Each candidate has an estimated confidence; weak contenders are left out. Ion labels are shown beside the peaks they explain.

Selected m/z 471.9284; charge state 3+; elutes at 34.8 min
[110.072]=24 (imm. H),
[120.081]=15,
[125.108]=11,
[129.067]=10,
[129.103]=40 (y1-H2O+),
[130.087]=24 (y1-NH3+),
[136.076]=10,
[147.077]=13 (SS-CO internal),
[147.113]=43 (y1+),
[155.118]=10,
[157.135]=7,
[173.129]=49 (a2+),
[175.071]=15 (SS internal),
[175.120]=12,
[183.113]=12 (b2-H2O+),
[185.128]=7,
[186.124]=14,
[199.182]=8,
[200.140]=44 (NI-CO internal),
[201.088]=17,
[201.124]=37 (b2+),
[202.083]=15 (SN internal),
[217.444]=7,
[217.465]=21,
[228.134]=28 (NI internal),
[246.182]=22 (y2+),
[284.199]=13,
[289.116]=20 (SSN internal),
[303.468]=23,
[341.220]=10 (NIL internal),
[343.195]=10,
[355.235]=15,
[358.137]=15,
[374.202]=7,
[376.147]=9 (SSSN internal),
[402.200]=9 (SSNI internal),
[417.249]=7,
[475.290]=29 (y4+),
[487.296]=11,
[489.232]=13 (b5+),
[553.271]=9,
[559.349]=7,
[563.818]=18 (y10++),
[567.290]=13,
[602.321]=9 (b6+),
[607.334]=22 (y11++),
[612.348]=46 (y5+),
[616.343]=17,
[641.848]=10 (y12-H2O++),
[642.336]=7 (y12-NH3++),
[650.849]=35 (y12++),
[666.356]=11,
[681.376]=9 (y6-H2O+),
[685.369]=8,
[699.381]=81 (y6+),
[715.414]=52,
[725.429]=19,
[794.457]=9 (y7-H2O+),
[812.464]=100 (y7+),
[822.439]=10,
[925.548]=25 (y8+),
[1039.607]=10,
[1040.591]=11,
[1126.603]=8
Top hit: LSSSNILSHTQVK
Match probability: 0.99
Error: +0.7 ppm
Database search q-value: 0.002
Measured neutral mass: 1412.763 Da

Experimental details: Taxon: Drosophila melanogaster. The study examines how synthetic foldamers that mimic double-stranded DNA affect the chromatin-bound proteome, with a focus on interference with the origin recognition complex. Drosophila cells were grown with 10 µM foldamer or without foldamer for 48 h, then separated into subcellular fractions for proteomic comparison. Conditions of this sample: material: cultured cells; medium: Schneider's Drosophila medium; time: 48 h. Peptides were produced with trypsin as the protease. Note that the data were acquired on Q Exactive HF with HCD fragmentation.